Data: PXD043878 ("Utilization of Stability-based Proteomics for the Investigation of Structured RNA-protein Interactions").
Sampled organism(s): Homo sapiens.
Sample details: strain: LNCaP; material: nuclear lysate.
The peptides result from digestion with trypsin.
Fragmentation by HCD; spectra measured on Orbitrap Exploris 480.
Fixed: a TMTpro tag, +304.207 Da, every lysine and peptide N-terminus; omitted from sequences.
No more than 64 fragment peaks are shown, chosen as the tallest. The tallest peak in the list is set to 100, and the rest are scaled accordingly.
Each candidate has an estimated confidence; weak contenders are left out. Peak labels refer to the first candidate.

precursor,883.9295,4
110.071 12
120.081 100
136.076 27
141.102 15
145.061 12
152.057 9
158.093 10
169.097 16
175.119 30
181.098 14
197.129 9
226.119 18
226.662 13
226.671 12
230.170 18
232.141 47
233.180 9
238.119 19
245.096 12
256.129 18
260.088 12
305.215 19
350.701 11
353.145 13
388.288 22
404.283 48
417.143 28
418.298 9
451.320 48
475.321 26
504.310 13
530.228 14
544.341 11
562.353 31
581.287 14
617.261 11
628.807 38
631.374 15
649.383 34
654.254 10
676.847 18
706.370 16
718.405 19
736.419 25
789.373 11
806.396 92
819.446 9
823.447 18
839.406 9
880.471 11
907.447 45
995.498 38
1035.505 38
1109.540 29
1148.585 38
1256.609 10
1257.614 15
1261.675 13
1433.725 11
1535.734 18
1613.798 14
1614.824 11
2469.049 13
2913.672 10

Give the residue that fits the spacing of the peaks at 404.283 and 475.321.
Delta = 71.038; match: alanine (A) (residue mass 71.037).

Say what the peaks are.
175.12 y1, 581.29 y4, 806.40 y6, 907.45 y7, 1035.51 y8, 1148.59 y9, 1261.68 y10, 1433.73 y12, 839.41 y14 2+, 404.28 b1, 475.32 b2, 562.35 b3, 649.38 b4, 736.42 b5, 823.45 b6, 880.47 b7, 995.50 b8, 1109.54 b9, 1256.61 b10, 158.09 y1-NH3, 789.37 y6-NH3, 544.34 b3-H2O, 631.37 b4-H2O, 718.41 b5-H2O, 141.10 internal-PA-CO, 145.06 internal-SG, 169.10 internal-PA, 226.12 internal-PQ, 238.12 internal-SPA-H2O, 245.10 internal-PM[+15.9949], 256.13 internal-SPA, 260.09 internal-SGN[+0.9840], 417.14 internal-PM[+15.9949]GD, 530.23 internal-PM[+15.9949]GDI, 120.08 immonium F, 305.22 tag ion, 1257.61 b10 M+1

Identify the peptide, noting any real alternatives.
VASSSSGN[+0.9840]NFLSGSPASPM[+15.9949]GDILQTPQFQMR [firm]

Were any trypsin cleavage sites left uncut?
None.

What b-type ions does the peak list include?
b1, b2, b3, b4, b5, b6, b7, b8, b9 and b10.